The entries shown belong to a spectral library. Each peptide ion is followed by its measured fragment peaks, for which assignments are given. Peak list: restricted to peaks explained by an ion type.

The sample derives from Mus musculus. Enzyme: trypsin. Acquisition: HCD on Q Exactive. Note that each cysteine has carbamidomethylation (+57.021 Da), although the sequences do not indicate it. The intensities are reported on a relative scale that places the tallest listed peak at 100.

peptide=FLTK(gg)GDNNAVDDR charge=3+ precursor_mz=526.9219
(120.081, 100%)[F immonium] (158.092, 3%)[y(1)-NH3] (175.119, 27%)[y(1)]
(186.087, 2%)[int. NA] (233.165, 79%)[a(2)] (261.159, 22%)[b(2)]
(290.146, 63%)[y(2)] (344.193, 9%)[b(3)-H2O] (362.207, 3%)[b(3)]
(405.172, 47%)[y(3)] (504.241, 60%)[y(4)] (575.278, 27%)[y(5)]
(600.764, 7%)[y(10)-NH3²⁺] (609.280, 3%)[y(10)²⁺] (651.292, 2%)[y(11)-NH3²⁺]
(659.801, 8%)[y(11)²⁺] (689.317, 9%)[y(6)] (803.364, 6%)[y(7)]
(958.386, 11%)[y(9)-NH3] (975.410, 28%)[y(9)]
Confidence: confident